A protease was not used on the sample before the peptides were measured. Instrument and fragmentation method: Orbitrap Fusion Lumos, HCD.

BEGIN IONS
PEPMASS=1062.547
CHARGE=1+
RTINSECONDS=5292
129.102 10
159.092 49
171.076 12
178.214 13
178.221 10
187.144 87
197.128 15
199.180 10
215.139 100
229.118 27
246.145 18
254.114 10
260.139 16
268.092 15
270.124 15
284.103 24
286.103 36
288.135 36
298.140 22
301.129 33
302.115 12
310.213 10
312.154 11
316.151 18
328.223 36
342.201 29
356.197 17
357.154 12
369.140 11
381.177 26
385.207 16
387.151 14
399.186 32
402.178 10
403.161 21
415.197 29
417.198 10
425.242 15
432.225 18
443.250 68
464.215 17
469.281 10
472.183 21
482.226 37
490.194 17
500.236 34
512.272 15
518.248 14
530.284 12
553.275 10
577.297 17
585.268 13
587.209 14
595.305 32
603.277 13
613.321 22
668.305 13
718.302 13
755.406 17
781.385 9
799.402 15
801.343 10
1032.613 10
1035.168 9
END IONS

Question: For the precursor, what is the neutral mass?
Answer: The m/z less the proton mass (1.00728), all multiplied by 1, is 1061.540 Da.

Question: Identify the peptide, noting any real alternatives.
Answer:
1. TLLDSTWNL, probability 99%

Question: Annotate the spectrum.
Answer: {"Imm-W": 159.092, "a2": 187.144, "b2": 215.139, "y2": 246.145, "LDS-18 internal": 298.140, "LDS internal": 316.151, "b3": 328.223, "LLD internal": 342.201, "TWN internal": 402.178, "LDST internal": 417.198, "b4-18": 425.242, "y3": 432.225, "b4": 443.250, "DSTW internal": 490.194, "b5-18": 512.272, "b5": 530.284, "y5-17": 603.277, "b6-18": 613.321, "y6-17": 718.302, "b7-18": 799.402}

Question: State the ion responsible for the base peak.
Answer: The m/z 215.139 peak is b2, meaning the first 2 residues (TL), charge 1+.

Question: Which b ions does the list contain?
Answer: b2, b3, b4 and b5.